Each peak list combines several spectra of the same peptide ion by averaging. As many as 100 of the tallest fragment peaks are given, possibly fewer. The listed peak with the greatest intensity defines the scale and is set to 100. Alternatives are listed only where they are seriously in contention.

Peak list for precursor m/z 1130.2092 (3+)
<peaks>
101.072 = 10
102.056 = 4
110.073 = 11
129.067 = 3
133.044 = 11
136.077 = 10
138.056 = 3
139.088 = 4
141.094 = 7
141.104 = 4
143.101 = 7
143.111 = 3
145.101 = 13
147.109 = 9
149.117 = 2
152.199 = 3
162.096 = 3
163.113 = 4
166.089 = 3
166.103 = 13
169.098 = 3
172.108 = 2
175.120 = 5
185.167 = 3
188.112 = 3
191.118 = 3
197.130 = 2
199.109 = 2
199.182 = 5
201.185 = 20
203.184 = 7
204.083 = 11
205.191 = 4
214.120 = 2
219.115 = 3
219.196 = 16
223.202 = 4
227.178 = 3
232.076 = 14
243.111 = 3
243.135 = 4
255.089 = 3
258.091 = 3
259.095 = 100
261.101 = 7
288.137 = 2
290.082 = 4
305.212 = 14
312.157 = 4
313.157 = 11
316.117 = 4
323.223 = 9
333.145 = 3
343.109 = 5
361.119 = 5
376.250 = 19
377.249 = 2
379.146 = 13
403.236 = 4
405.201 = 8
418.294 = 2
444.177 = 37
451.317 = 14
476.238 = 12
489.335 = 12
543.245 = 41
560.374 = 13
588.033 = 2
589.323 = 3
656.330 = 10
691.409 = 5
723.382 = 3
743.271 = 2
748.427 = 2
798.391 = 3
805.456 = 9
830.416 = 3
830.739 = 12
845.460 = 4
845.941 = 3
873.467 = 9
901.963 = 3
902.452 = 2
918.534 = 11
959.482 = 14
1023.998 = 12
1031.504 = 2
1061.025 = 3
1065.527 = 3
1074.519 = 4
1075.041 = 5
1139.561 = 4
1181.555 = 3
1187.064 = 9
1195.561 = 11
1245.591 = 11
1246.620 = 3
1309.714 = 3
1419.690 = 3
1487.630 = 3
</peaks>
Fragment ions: 166.089 -> y1 | 313.157 -> y2 | 376.250 -> b1 | 489.335 -> b2 | 560.374 -> b3 | 691.409 -> b4 | 748.427 -> b5 | 805.456 -> b6 | 918.534 -> b7 | 723.382 -> b12^2 | 901.963 -> b16^2 | 959.482 -> b17^2 | 1023.998 -> b18^2 | 1074.519 -> b19^2 | 1245.591 -> b22^2 | 1065.527 -> b19-H2O^2 | 1187.064 -> b21-H2O^2 | 101.072 -> imm. Q | 102.056 -> imm. E | 110.073 -> imm. H | 133.044 -> imm. C(cam) | 305.212 -> tag ion | 377.249 -> b1+i | 902.452 -> b16^2+i
Peptide call: (itraq8)-ALAMGGIFGGEHSGVNDETQN(deam)VLLEC(cam)AFF (98%)
Share of listed intensity explained: 25%; From protein: Phenylalanine--tRNA ligase beta subunit (pheT, P07395); Protein positions: 310-338; Order taken from the database: F8-H12, S13-N16, Q20-V22, L23-A27

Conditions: Organism(s): Escherichia coli. The spectra were recorded with HCD fragmentation.